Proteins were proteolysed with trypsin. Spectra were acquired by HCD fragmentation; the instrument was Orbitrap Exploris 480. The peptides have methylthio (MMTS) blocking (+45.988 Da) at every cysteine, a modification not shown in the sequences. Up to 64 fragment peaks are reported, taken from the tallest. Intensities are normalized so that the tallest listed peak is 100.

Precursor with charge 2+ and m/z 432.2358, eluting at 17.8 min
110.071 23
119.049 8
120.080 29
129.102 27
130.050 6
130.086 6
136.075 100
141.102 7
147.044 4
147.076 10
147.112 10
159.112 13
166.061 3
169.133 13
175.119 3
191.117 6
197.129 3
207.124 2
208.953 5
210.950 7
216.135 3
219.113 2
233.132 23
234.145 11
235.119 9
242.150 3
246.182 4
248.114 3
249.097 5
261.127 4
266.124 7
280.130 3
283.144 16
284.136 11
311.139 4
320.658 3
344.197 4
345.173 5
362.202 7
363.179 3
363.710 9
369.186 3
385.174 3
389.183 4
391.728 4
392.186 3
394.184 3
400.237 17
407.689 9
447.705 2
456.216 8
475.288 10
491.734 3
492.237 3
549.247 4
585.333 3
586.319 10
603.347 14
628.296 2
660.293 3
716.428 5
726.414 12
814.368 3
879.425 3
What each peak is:
y1: 147.11
y2: 234.15
y3: 362.20
y4: 475.29
y5: 603.35
y6: 716.43
b2: 261.13
b3: 389.18
y1-18: 129.10
y1-17: 130.09
y2-18: 216.14
y3-18: 344.20
y3-17: 345.17
y5-18: 585.33
y5-17: 586.32
b2-64: 197.13
a2: 233.13
parent-64^2: 400.24
Candidates:
#1 M(ox)LQIQSK - very high
Chemical formula: C36H66N10O12S
Theoretical neutral mass: 862.4582 Da
Backbone bonds with an ion: 6 of 6
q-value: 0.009
Measured neutral mass: 862.457 Da
Residues the ladder does not order: none